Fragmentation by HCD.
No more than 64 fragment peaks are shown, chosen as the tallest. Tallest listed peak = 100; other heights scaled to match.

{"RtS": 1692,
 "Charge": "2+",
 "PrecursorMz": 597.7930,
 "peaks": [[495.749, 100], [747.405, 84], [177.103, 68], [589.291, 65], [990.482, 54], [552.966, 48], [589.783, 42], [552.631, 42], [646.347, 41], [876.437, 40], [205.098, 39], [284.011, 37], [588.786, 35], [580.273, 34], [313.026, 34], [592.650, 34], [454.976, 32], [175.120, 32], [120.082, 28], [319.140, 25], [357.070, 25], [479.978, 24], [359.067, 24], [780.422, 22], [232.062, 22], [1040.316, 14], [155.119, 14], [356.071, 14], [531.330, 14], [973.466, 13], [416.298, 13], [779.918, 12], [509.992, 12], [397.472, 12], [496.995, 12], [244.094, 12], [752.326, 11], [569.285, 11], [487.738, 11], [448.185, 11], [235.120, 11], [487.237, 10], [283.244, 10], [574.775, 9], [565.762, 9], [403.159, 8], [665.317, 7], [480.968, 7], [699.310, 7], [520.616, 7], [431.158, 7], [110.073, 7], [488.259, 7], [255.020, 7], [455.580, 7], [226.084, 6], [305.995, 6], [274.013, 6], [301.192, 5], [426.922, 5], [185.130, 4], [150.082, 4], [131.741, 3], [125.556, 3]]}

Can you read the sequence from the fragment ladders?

The neutral mass of the precursor (m/z 597.7930, 2+) is 1193.571 Da.

Reading the y ions from the C-terminus, with water plus a proton (19.018) as the start:
y1 175.120: +156.102 = R
y3 416.298: +241.178 = a gap that may be K + L/I (this step gives no order)
y4 531.330: +115.032 = D
y5 646.347: +115.017 = D
y6 747.405: +101.058 = T
y7 876.437: +129.032 = E
y8 990.482: +114.045 = N
Beyond the last y ion, up to the whole peptide (MH+): 204.10 = a gap that may be F + G (this step gives no order)

b series read N-terminus first; origin at a proton (1.007):
b2 205.098: +204.091 = a gap that may be F + G (this step gives no order)
b3 319.140: +114.042 = N
b4 448.185: +129.045 = E

These singly charged ions give only part of the sequence: (204.091 Da)NETDD(241.178 Da)R.

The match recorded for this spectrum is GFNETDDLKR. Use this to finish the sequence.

204.091: GF, 204.090 by calculation
241.178: LK, 241.179 by calculation
The peptide's calculated mass is 1193.568 Da.

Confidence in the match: 0.99
Fragment assignments:
- immonium F, 120.082
- y1, 175.120
- a2, 177.103
- b2, 205.098
- int NE-H2O, 226.084
- int NE, 244.094
- b3, 319.140
- y3, 416.298
- b4-NH3, 431.158
- b4, 448.185
- y8-NH3++, 487.237
- y8-NH3++ 13C, 487.738
- y8++, 495.749
- y4, 531.330
- y9++, 569.285
- precursor-H2O++, 588.786
- y5, 646.347
- y6, 747.405
- y7, 876.437
- y8-NH3, 973.466
- y8, 990.482